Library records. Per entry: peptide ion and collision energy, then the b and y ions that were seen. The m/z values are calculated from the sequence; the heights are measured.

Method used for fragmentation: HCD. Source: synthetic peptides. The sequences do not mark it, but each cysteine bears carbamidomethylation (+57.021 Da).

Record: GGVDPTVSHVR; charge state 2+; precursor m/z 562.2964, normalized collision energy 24
175.119 | 4 (y1)
214.119 | 17 (b3)
274.187 | 3 (y2)
329.146 | 42 (b4)
398.227 | 100 (y7^2+)
411.246 | 5 (y3)
426.198 | 3 (b5)
455.741 | 46 (y8^2+)
498.278 | 21 (y4)
505.275 | 7 (y9^2+)
527.246 | 2 (b6)
533.786 | 3 (y10^2+)
597.347 | 7 (y5)
626.314 | 7 (b7)
698.394 | 8 (y6)
713.346 | 2 (b8)
795.447 | 84 (y7)
850.405 | 1 (b9)
910.474 | 20 (y8)
949.474 | 2 (b10)

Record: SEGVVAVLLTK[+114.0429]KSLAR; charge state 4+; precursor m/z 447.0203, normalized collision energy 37
175.119 | 43 (y1)
217.082 | 31 (b2)
246.156 | 11 (y2)
274.103 | 37 (b3)
359.240 | 15 (y3)
373.172 | 25 (b4)
408.756 | 33 (y6^2+)
446.272 | 73 (y4)
447.270 | 65 (b12^3+)
459.280 | 73 (y7^2+)
472.240 | 9 (b5)
515.822 | 65 (y8^2+)
543.277 | 17 (b6)
572.364 | 39 (y9^2+)
574.367 | 100 (y5)
621.898 | 11 (y10^2+)
657.417 | 13 (y11^2+)
816.505 | 37 (y6)
917.553 | 67 (y7)
1030.637 | 27 (y8)

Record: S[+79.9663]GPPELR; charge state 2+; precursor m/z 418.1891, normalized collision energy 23
175.119 | 3 (y1)
288.203 | 8 (y2)
306.179 | 36 (y5^2+)
322.080 | 2 (b3)
334.690 | 1 (y6^2+)
417.246 | 3 (y3)
514.298 | 100 (y4)
611.351 | 6 (y5)
668.373 | 3 (y6)

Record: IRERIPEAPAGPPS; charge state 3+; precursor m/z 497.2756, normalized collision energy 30
203.103 | 4 (y2)
300.155 | 4 (y3)
483.280 | 5 (b8^2+)
567.325 | 5 (b10^2+)
595.836 | 100 (b11^2+)
644.362 | 4 (b12^2+)

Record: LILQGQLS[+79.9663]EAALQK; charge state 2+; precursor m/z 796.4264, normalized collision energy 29
147.113 | 25 (y1)
227.175 | 100 (b2)
275.171 | 28 (y2)
340.259 | 28 (b3)
388.255 | 26 (y3)
459.293 | 26 (y4)
468.318 | 14 (b4)
525.340 | 8 (b5)
530.330 | 13 (y5)
626.800 | 22 (y11^2+)
653.398 | 10 (b6)
659.372 | 8 (y6)
683.342 | 61 (y12^2+)
826.371 | 32 (y7)
939.455 | 29 (y8)
1124.535 | 83 (y10)
1365.677 | 24 (y12)

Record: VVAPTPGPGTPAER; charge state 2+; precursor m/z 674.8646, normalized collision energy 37
175.119 | 9 (y1)
199.144 | 57 (b2)
270.181 | 12 (b3)
364.190 | 48 (y7^2+)
367.234 | 1 (b4)
392.701 | 9 (y8^2+)
441.227 | 92 (y9^2+)
472.251 | 32 (y4)
491.751 | 11 (y10^2+)
540.278 | 2 (y11^2+)
573.299 | 6 (y5)
575.796 | 4 (y12^2+)
630.321 | 11 (y6)
727.373 | 33 (y7)
784.395 | 40 (y8)
881.448 | 100 (y9)
982.495 | 12 (y10)
1079.548 | 36 (y11)
1150.585 | 13 (y12)

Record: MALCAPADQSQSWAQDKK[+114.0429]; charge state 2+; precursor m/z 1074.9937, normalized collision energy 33
203.085 | 67 (b2)
261.156 | 27 (y1)
316.169 | 52 (b3)
389.251 | 43 (y2)
476.200 | 22 (b4)
504.278 | 38 (y3)
547.237 | 13 (b5)
632.336 | 25 (y4)
703.373 | 57 (y5)
715.327 | 4 (b7)
801.879 | 46 (y13^2+)
837.398 | 10 (y14^2+)
889.453 | 34 (y6)
976.485 | 49 (y7)
1104.543 | 11 (y8)
1191.575 | 33 (y9)
1319.634 | 18 (y10)
1434.661 | 19 (y11)
1505.698 | 14 (y12)
1602.751 | 100 (y13)
1673.788 | 23 (y14)

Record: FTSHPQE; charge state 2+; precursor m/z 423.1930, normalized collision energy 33
148.060 | 9 (y1)
249.123 | 6 (b2)
276.119 | 8 (y2)
373.172 | 100 (y3)
473.214 | 2 (b4)
510.231 | 8 (y4)
597.263 | 18 (y5)
698.310 | 30 (y6)

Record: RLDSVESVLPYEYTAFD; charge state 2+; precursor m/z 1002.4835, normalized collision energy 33
281.113 | 14 (y2)
352.150 | 2 (y3)
385.219 | 6 (b3)
443.735 | 3 (b8^2+)
453.198 | 1 (y4)
500.277 | 3 (b9^2+)
548.803 | 2 (b10^2+)
571.320 | 2 (b5)
616.261 | 1 (y5)
694.856 | 2 (b12^2+)
700.362 | 6 (b6)
787.394 | 6 (b7)
886.463 | 30 (b8)
999.547 | 100 (b9)
1005.420 | 4 (y8)
1259.663 | 8 (b11)
1388.706 | 16 (b12)
1551.769 | 4 (b13)
1652.817 | 1 (b14)
1723.854 | 2 (b15)

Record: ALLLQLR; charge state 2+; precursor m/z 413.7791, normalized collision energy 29
175.119 | 8 (y1)
185.128 | 33 (b2)
265.176 | 2 (y4^2+)
288.203 | 6 (y2)
298.213 | 6 (b3)
321.719 | 2 (y5^2+)
416.262 | 30 (y3)
529.346 | 61 (y4)
642.430 | 100 (y5)
755.514 | 3 (y6)

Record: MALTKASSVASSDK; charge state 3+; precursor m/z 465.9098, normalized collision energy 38
147.113 | 44 (y1)
175.090 | 100 (y3^2+)
203.085 | 46 (b2)
262.140 | 40 (y2)
316.169 | 7 (b3)
349.172 | 47 (y3)
417.217 | 6 (b4)
436.204 | 74 (y4)
490.256 | 23 (y10^2+)
507.241 | 92 (y5)
540.780 | 10 (y11^2+)
545.312 | 1 (b5)
597.322 | 5 (y12^2+)
606.309 | 22 (y6)
616.349 | 4 (b6)
632.841 | 5 (y13^2+)
693.341 | 25 (y7)
703.381 | 2 (b7)
780.373 | 56 (y8)
790.413 | 2 (b8)
851.411 | 95 (y9)
979.505 | 19 (y10)
1080.553 | 11 (y11)

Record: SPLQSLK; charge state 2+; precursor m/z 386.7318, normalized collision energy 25
147.113 | 8 (y1)
185.092 | 13 (b2)
260.197 | 2 (y2)
294.689 | 3 (y5^2+)
298.176 | 3 (b3)
343.216 | 100 (y6^2+)
347.229 | 9 (y3)
426.235 | 3 (b4)
475.287 | 18 (y4)
513.267 | 2 (b5)
588.372 | 49 (y5)
685.424 | 11 (y6)

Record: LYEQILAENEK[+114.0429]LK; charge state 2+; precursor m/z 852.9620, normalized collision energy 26
147.113 | 5 (y1)
260.197 | 4 (y2)
277.155 | 18 (b2)
406.197 | 12 (b3)
502.335 | 5 (y3)
534.256 | 32 (b4)
586.338 | 1 (y9^2+)
631.377 | 4 (y4)
647.340 | 32 (b5)
650.367 | 3 (y10^2+)
714.888 | 18 (y11^2+)
745.420 | 18 (y5)
760.424 | 16 (b6)
779.909 | 2 (b12^2+)
796.420 | 9 (y12^2+)
831.461 | 8 (b7)
874.463 | 36 (y6)
945.500 | 78 (y7)
960.504 | 4 (b8)
1058.584 | 100 (y8)
1074.547 | 1 (b9)
1171.668 | 29 (y9)
1203.589 | 2 (b10)
1299.727 | 12 (y10)
1428.769 | 10 (y11)
1445.727 | 2 (b11)
1558.811 | 2 (b12)

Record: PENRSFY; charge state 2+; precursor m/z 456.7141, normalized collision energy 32
182.081 | 15 (y1)
227.103 | 11 (b2)
249.127 | 4 (b4^2+)
292.643 | 9 (b5^2+)
329.150 | 3 (y2)
341.146 | 2 (b3)
343.666 | 2 (y5^2+)
366.177 | 4 (b6^2+)
497.247 | 4 (b4)
572.283 | 5 (y4)
584.279 | 9 (b5)
686.326 | 59 (y5)
731.347 | 11 (b6)
815.368 | 100 (y6)